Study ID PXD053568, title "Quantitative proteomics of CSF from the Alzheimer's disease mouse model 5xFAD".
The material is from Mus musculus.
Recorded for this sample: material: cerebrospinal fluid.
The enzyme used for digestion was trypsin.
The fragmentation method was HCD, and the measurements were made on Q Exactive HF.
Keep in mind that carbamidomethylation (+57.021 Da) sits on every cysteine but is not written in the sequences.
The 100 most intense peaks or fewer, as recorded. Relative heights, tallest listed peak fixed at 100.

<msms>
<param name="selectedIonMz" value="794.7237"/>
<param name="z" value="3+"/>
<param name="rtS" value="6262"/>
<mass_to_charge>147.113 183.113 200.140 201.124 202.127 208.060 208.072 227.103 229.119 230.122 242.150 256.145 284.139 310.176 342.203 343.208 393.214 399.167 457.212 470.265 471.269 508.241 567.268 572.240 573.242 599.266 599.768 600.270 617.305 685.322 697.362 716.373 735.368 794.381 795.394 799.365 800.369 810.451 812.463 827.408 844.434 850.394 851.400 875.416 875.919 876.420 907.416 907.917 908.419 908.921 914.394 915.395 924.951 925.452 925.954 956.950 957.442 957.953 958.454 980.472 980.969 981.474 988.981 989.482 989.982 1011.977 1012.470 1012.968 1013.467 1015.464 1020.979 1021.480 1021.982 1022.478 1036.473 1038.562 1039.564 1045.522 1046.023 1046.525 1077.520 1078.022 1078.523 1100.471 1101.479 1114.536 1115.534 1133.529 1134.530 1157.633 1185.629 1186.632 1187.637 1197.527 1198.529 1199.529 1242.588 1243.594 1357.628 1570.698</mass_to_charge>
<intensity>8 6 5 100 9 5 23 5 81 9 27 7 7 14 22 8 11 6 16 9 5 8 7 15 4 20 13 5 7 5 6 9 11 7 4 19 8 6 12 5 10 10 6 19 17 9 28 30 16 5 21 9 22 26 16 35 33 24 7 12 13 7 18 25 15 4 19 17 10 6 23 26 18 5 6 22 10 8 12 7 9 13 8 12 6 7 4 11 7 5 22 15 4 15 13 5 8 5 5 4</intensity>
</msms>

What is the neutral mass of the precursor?
Neutral mass: 2381.149 Da; formula: (m/z − 1.00728) × 3.

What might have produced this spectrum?
DLLQVSRPEFPWDNIDM[+15.9949]YK
Reliability: high
Alternatives: none

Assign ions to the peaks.
147.113 y1, 201.124 a2, 202.127 a2 isotope, 227.103 PE internal, 229.119 b2, 230.122 b2 isotope, 242.150 LQ internal, 256.145 PW-28 internal, 284.139 PW internal, 310.176 y2, 342.203 b3, 343.208 VSR internal, 393.214 y3-64, 399.167 PWD internal, 457.212 y3, 470.265 b4, 471.269 QVSR internal, 508.241 y4-64, 567.268 y9-64^2+, 572.240 y4, 573.242 y4 isotope, 599.266 y9^2+, 599.768 y9^2+ isotope, 600.270 y9^2+ 2nd isotope, 685.322 y5, 735.368 y6-64, 799.365 y6, 800.369 y6 isotope, 812.463 b7, 850.394 y7-64, 851.400 y7-64 isotope, 875.416 y14-64^2+, 875.919 y14-64^2+ isotope, 876.420 y14-64^2+ 2nd isotope, 907.416 y14^2+, 907.917 y14^2+ isotope, 908.419 y14^2+ 2nd isotope, 908.921 y14^2+ 3rd isotope, 914.394 y7, 915.395 y7 isotope, 924.951 y15-64^2+, 925.452 y15-64^2+ isotope, 925.954 y15-64^2+ 2nd isotope, 956.950 y15^2+, 988.981 y16-64^2+, 989.482 y16-64^2+ isotope, 989.982 y16-64^2+ 2nd isotope, 1011.977 y16-18^2+, 1012.470 y16-17^2+, 1012.968 y16-17^2+ isotope, 1013.467 y16-17^2+ 2nd isotope, 1020.979 y16^2+, 1021.480 y16^2+ isotope, 1021.982 y16^2+ 2nd isotope, 1022.478 y16^2+ 3rd isotope, 1036.473 y8-64, 1038.562 b9, 1039.564 b9 isotope, 1045.522 y17-64^2+, 1046.023 y17-64^2+ isotope, 1046.525 y17-64^2+ 2nd isotope, 1077.520 y17^2+, 1078.022 y17^2+ isotope, 1078.523 y17^2+ 2nd isotope, 1100.471 y8, 1101.479 y8 isotope, 1133.529 y9-64, 1134.530 y9-64 isotope, 1157.633 a10, 1185.629 b10, 1186.632 b10 isotope, 1187.637 b10 2nd isotope, 1197.527 y9, 1198.529 y9 isotope, 1199.529 y9 2nd isotope, 1570.698 y12